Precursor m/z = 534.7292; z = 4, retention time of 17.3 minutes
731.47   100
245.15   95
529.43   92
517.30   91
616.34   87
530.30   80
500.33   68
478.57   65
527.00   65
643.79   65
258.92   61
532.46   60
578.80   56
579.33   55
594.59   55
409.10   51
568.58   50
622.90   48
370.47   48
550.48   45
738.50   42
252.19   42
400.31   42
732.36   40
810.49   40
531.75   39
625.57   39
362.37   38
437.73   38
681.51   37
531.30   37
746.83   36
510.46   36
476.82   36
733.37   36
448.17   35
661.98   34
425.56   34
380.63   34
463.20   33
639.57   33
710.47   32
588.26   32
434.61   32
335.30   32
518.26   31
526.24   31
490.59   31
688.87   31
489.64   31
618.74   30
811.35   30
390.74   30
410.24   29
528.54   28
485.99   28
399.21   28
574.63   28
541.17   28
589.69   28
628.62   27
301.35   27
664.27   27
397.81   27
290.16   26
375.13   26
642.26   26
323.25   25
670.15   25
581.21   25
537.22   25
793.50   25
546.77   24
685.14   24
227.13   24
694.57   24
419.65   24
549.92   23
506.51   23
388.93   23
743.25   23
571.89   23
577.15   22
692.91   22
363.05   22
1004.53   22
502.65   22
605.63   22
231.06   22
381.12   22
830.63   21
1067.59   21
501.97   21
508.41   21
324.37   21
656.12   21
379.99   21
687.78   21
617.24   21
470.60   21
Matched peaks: 616.34 is y5; 731.47 is y6; 578.80 is y11++; 688.87 is y13++; 810.49 is y15++; 252.19 is b2; 517.30 is b4; 323.25 is b5++; 743.25 is b6-NH3; 694.57 is b13-H2O++; 550.48 is y10++ or b15+++; 518.26 is b4 isotope; 617.24 is y5 isotope; 732.36 is y6 isotope
Peptide candidates:
#1 HNQHQDGYGSSGHDQNQAR - very strong
Modifications: none; Elemental formula: C84H122N34O33; Theoretical neutral mass: 2134.8914 Da; Measured neutral mass: 2134.888 Da

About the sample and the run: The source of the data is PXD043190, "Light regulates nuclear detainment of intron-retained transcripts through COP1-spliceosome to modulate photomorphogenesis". The sample was sourced from Arabidopsis thaliana. Recorded for this sample: genotype: DCS4 overexpression (Flag tag); treatment: immunoprecipitation bait DCS4 (Flag tag). Peptides were produced with trypsin as the protease. Instrument and fragmentation method: Orbitrap Fusion, HCD. Low-resolution MS/MS; allow 0.5 m/z on fragment masses.